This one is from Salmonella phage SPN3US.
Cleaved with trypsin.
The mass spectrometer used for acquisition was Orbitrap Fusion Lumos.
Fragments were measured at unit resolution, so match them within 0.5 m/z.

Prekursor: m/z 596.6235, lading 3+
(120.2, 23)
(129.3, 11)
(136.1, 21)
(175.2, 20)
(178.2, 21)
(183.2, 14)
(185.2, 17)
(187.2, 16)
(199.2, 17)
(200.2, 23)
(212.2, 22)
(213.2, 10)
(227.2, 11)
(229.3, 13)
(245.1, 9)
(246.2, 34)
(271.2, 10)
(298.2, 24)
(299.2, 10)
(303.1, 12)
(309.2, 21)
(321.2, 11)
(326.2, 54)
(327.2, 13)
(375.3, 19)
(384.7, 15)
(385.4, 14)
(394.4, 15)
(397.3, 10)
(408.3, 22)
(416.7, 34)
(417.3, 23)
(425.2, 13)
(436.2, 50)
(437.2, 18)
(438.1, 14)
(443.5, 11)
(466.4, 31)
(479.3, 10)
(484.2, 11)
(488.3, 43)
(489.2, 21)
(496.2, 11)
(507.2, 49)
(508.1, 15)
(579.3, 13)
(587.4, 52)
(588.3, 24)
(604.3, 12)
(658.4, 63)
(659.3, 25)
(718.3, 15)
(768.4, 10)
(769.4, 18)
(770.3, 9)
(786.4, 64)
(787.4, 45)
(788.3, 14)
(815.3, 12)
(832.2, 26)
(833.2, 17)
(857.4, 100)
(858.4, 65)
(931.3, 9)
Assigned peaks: {"y1": 175.2, "y2": 246.2, "y3": 375.3, "y4": 488.3, "y5": 587.4, "y6": 658.4, "y7": 786.4, "y8": 857.4, "b3": 436.2, "b4": 507.2, "b5": 604.3, "b6": 718.3, "b7": 832.2, "b7^2": 416.7, "b8": 931.3, "b8^2": 466.4, "y7-H2O": 768.4, "y7-NH3": 769.4, "b2-H2O": 303.1, "b7-NH3": 815.3, "a1": 178.2, "immonium Y": 136.1, "b3 M+1": 437.2, "b4 M+1": 508.1, "y5 M+1": 588.3, "y6 M+1": 659.3, "y7-NH3 M+1": 770.3, "b7 M+1": 833.2, "y8 M+1": 858.4}
Putative IDs: {"(ac)-YDDAPNNVAQAVIEAR": "fairly high, 85%"}
Calculated mass: 1786.8486 Da
Intensity explained: 60%
Precursor neutral mass: 1786.849 Da
Order taken from the database: Y1-D3